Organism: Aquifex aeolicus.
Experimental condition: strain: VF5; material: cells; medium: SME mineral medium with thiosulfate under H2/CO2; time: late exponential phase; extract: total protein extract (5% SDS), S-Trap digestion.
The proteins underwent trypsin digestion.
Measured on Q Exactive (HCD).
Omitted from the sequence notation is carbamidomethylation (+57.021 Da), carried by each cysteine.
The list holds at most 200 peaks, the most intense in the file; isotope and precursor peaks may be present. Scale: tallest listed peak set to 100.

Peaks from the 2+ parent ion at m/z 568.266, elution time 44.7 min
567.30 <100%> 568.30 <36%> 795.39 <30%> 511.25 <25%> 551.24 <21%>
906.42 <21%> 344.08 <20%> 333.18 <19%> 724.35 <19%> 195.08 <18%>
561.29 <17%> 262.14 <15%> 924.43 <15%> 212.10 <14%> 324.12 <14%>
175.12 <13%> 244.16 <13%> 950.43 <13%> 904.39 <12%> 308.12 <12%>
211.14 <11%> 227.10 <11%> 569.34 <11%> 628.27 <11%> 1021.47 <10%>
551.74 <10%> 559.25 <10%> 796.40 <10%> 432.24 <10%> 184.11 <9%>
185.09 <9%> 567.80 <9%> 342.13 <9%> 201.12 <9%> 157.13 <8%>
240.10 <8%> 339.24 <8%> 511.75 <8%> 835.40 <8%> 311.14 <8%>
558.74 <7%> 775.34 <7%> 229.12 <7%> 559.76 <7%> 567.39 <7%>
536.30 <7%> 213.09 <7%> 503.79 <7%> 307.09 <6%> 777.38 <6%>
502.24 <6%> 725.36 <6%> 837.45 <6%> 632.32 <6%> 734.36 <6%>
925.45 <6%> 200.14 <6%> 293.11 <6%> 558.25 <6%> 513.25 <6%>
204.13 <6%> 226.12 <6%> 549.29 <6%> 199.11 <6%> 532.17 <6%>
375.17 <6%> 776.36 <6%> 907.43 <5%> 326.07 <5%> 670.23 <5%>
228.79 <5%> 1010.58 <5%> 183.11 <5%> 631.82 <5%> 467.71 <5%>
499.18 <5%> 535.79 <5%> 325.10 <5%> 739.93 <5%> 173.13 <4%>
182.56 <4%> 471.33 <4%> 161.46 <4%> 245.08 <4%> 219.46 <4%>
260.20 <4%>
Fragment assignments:
a2	184.11
b2-NH3	195.08
b2	212.10
y2	262.14
b3-NH3	324.12
y3	333.18
y4	432.24
y9-H2O 2+	502.24
y9 2+	511.25
y9 2+ isotope	511.75
y5	561.29
y6	724.35
y6 isotope	725.36
y7-H2O	777.38
y7	795.39
y8-H2O	906.42
y8-H2O isotope	907.43
y8	924.43
Plausible peptides: {"NPEAYEVADK": "firm, 99%"}
Chemical formula: C49H74N12O19
Matched intensity: 29%
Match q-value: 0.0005
Species: Aquifex aeolicus
Specificity: one end was not made by the enzyme
Residues the ladder does not order: D9-K10